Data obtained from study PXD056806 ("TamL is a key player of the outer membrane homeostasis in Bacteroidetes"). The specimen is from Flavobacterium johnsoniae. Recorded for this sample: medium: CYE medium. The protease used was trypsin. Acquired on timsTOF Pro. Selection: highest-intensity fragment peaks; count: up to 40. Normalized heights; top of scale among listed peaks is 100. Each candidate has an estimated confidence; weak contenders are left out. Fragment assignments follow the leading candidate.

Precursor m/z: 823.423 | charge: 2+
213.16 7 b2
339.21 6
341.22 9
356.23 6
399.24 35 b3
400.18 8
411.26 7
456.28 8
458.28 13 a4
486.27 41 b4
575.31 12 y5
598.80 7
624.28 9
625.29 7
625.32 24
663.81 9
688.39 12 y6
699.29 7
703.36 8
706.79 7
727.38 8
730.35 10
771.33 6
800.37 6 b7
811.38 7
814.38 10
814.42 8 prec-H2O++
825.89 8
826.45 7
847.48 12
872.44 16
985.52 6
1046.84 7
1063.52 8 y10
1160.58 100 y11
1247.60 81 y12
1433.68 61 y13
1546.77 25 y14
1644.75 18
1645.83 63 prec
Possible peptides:
1) VLWSPGC[+57.0215]GTLSEIAR 99%
Modified residues: carbamidomethylation on C7
Theoretical neutral mass: 1644.8294 Da
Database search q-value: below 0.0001
Organism: Flavobacterium johnsoniae
Precursor neutral mass: 1644.831 Da